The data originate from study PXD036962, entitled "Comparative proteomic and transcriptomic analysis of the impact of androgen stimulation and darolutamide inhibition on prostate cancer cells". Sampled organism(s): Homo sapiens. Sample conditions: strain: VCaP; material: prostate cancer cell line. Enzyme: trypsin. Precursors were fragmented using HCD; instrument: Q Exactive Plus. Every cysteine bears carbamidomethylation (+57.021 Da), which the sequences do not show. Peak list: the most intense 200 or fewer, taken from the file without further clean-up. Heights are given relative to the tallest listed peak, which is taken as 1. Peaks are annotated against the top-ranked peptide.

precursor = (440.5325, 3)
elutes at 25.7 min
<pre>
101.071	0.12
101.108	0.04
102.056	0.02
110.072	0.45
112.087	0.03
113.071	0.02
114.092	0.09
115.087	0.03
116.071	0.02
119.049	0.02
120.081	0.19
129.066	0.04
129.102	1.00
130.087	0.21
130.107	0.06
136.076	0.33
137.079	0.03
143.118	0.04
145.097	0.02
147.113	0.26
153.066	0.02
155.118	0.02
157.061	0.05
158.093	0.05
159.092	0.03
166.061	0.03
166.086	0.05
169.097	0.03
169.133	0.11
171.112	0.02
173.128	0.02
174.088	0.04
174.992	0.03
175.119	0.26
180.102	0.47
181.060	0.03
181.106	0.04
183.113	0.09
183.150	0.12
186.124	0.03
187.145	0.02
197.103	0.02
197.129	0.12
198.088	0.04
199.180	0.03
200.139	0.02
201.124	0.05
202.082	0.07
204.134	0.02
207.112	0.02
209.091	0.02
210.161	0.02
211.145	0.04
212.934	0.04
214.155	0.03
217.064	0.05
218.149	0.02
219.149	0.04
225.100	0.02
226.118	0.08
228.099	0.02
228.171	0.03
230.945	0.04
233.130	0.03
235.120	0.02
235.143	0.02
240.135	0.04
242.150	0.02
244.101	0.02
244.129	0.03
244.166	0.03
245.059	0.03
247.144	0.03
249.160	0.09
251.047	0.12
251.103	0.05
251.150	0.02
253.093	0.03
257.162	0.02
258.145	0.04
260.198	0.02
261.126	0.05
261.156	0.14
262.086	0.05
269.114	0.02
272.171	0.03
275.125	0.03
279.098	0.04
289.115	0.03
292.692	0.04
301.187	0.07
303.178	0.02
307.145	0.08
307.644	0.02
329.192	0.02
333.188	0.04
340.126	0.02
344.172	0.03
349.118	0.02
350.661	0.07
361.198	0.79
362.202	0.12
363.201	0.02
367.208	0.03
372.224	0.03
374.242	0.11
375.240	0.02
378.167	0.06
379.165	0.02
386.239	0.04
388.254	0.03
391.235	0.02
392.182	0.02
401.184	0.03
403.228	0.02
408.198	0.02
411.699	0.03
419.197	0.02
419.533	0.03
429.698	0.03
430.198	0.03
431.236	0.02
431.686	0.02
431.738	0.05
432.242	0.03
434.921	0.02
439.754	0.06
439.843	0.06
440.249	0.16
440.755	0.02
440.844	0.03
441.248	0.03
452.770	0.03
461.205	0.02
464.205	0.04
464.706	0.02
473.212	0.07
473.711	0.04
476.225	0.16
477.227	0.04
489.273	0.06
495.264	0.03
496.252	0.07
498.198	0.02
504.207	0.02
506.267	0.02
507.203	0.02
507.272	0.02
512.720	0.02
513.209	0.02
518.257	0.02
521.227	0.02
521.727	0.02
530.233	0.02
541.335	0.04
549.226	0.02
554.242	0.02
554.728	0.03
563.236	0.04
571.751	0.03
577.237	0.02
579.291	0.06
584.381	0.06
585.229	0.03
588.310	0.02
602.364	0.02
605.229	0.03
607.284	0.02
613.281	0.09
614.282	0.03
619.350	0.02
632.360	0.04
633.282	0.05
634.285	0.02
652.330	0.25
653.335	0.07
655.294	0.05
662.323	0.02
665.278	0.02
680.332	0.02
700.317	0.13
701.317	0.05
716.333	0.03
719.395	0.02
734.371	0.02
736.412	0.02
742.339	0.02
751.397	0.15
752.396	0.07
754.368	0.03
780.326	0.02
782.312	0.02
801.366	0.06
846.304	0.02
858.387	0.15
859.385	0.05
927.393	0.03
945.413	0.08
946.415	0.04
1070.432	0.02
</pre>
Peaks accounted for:
mz,ion
361.198,y2
110.072,immonium H
175.119,y1
476.225,y3
858.387,y7
700.317,y5
362.202,y2 M+1
197.129,b2-CH4SO
613.281,y4
307.145,y4 2+
945.413,y8
473.212,y8 2+
350.661,y5 2+
801.366,y6
158.093,y1-NH3
859.385,y7 M+1
261.126,b2
701.317,y5 M+1
464.205,y8-H2O 2+
477.227,y3 M+1
473.711,y8 2+ M+1
946.415,y8 M+1
430.198,y7 2+ M+1
429.698,y7 2+
233.130,a2
419.533,precursor-CH4SO 3+ M+1
614.282,y4 M+1
159.092,immonium W
401.184,y6 2+
112.087,immonium R-NH3
344.172,y2-NH3
349.118,int(M[Oxidation]NS)
392.182,y6-H2O 2+
521.227,y9-H2O 2+
521.727,y9-H2O 2+ M+1
419.197,precursor-CH4SO 3+
307.644,y4 2+ M+1
340.126,int(SHD)
530.233,y9 2+
464.706,y8-H2O 2+ M+1
363.201,y2 M+2
Possible sequences:
  LM[Oxidation]NSGTSHDWR (99%)
Molecular formula: C54H82N18O19S
Calculated mass: 1318.5724 Da
Matched intensity: 29%
Bonds covered: 9 of 10
Protein's organism: Homo sapiens
Stretches of unproven order: L1-M2
Likely co-fragmented peptide: KVYDLNK (2+), giving y1 147.113, b2 228.171, y2 261.156, y3 374.242, b3 391.235, y5 652.330, y6 751.397